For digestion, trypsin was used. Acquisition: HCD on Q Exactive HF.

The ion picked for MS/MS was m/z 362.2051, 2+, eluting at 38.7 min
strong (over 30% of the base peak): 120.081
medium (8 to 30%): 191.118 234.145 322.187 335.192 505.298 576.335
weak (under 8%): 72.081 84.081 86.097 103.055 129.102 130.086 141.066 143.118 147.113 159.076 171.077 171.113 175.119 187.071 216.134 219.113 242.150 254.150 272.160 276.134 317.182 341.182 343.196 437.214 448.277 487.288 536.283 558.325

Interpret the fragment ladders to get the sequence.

Precursor neutral mass is 722.396 Da (m/z 362.2051, charge state 2+).

y ladder from the C-terminus, baseline water + proton = 19.018:
y1 147.113: +128.095 = K
y2 234.145: +87.032 = S
y3 335.192: +101.047 = T
y4 448.277: +113.085 = L/I
y5 505.298: +57.021 = G
y6 576.335: +71.037 = A
Step from the final y ion to the whole peptide (MH+): 147.07 = F

b ladder, starting at 1.007 for a proton, read from the N-terminus:
b2 219.113: +218.106 = maybe A + F; order not shown
b3 276.134: +57.021 = G

Calculated mass 722.396 Da; matched peptide FAGLTSK. Caveat: nothing in these steps tells L from I.

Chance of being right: 0.99
Peak assignments:
* 147.113 = y1
* 234.145 = y2
* 335.192 = y3
* 448.277 = y4
* 505.298 = y5
* 576.335 = y6
* 219.113 = b2
* 276.134 = b3
* 129.102 = y1-H2O
* 130.086 = y1-NH3
* 216.134 = y2-H2O
* 317.182 = y3-H2O
* 487.288 = y5-H2O
* 558.325 = y6-H2O
* 191.118 = a2
* 143.118 = internal-GL-CO
* 171.113 = internal-GL
* 242.150 = internal-AGL
* 254.150 = internal-GLT-H2O
* 272.160 = internal-GLT
* 343.196 = internal-AGLT
* 84.081 = imm. K-NH3
* 86.097 = imm. L/I
* 120.081 = imm. F